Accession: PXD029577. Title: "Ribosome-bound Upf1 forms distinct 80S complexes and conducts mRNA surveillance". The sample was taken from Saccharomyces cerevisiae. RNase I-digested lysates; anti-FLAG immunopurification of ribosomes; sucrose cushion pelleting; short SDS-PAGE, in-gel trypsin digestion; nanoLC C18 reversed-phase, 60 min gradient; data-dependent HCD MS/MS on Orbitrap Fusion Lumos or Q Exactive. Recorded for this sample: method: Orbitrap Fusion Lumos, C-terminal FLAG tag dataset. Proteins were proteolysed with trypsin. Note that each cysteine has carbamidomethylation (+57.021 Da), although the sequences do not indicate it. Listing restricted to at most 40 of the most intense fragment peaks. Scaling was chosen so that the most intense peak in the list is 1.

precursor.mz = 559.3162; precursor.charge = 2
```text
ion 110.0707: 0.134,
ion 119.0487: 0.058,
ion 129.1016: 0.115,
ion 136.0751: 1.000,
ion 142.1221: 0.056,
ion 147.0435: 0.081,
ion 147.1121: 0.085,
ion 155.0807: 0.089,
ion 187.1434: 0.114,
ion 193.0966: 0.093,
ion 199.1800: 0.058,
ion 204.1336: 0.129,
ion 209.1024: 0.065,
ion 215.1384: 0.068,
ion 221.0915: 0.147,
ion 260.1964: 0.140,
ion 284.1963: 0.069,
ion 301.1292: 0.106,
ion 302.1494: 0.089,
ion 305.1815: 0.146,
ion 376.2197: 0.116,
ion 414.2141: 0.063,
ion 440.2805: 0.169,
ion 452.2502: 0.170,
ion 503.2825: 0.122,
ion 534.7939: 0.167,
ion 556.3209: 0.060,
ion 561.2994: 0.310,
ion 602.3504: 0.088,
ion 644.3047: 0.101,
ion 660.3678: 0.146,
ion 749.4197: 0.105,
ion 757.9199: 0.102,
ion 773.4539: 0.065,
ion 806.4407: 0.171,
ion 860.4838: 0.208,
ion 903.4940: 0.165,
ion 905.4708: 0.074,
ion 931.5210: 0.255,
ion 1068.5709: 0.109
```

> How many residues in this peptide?
The peptide is 11 residues long.

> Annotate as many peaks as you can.
147.1121 (y1 +K); 260.1964 (y2 +L); 503.2825 (y5 +GAD); 602.3504 (y6 +V); 749.4197 (y7 +F); 806.4407 (y8 +G); 903.4940 (y9 +P); 452.2502 (y9++); 215.1384 (b2 +LT); 129.1016 (y1-H2O); 187.1434 (a2); 284.1963 (a3); 302.1494 (int(PGF))

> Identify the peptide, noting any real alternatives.
1) LTPGFVGADLK	99%

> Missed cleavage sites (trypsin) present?
None present.